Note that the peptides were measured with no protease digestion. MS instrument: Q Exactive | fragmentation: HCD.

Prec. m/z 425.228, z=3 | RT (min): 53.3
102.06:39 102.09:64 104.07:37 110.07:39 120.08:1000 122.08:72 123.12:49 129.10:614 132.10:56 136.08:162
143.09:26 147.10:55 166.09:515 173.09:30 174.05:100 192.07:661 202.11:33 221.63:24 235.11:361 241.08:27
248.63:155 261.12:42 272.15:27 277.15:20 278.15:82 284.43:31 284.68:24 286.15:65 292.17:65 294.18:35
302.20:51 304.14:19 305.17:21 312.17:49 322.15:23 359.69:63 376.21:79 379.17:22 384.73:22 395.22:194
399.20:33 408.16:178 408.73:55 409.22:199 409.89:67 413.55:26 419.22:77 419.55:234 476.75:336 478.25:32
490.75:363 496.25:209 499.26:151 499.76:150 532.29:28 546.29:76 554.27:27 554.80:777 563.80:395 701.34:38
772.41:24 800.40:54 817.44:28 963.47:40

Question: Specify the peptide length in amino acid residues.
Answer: It contains 9 residues.

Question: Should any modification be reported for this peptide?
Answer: No modification to report.

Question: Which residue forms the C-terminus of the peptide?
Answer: The residue is phenylalanine (F).

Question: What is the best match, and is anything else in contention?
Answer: REREFVYKF 99%

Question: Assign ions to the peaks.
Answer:
166.09	y1
294.18	y2
286.15	b2
221.63	b3²⁺
359.69	b5²⁺
409.22	b6²⁺
490.75	b7²⁺
554.80	b8²⁺
277.15	y2-NH3
554.27	b4-NH3
701.34	b5-NH3
800.40	b6-NH3
963.47	b7-NH3
546.29	b8-NH3²⁺
419.22	parent-H2O³⁺
419.55	parent-NH3³⁺
292.17	YK internal
532.29	REFV internal
102.06	immonium E
120.08	immonium F
136.08	immonium Y

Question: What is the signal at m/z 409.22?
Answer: mz=409.22; ion=b6²⁺; description=the first 6 residues (REREFV), charge 2+

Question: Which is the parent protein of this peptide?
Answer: Ferry endosomal RAB5 effector complex subunit 3 (FERRY3, Q9NQ89), residues 11 to 19.

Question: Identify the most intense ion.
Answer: You are looking at immonium F at m/z 120.08, which corresponds to the immonium ion of phenylalanine.